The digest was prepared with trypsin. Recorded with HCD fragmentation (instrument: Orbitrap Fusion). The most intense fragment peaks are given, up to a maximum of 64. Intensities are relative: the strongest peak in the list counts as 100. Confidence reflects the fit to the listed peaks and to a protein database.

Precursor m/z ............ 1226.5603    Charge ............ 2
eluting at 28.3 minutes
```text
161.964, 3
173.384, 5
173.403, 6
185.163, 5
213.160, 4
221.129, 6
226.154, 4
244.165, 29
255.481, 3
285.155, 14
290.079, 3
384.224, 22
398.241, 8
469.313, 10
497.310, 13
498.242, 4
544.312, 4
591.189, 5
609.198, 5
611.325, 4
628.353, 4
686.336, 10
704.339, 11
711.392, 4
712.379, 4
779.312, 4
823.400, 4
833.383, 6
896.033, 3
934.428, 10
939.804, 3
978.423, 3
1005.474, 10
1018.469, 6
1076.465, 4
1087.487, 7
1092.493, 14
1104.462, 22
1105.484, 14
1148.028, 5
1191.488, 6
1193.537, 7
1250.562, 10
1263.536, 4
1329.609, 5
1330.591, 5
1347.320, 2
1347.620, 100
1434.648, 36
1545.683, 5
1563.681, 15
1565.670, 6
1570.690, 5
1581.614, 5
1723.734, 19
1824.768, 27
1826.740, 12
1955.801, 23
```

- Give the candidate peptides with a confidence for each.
  IVNGIMTC[Carbamidomethyl]ESPGTSATEC[Carbamidomethyl]GSGVPK 99%

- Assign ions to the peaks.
  185.163	a2+
213.160	b2+
226.154	y2-H2O+
244.165	y2+
285.155	int NGI
290.079	int C[Carbamidomethyl]E
384.224	b4+
469.313	a5+
497.310	b5+
544.312	y6+
611.325	b6-NH3+
628.353	b6+
686.336	y7-H2O+
704.339	y7+
711.392	b7-H2O+
712.379	b7-NH3+
833.383	y8+
934.428	y9+
978.423	y19++
1005.474	y10+
1018.469	b9+
1087.487	b10-H2O+
1092.493	y11+
1105.484	b10+
1193.537	y12+
1250.562	y13+
1329.609	y14-H2O+
1330.591	y14-NH3+
1347.620	y14+
1434.648	y15+
1545.683	y16-H2O+
1563.681	y16+
1723.734	y17+
1824.768	y18+
1955.801	y19+

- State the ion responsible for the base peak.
  m/z 1347.620 represents y14+, namely the last 14 residues (PGTSATECGSGVPK), charge 1+.

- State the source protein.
  Bacterial extracellular solute-binding protein (FEAC_09250, A0A0D8FVB3), residues 421 to 444.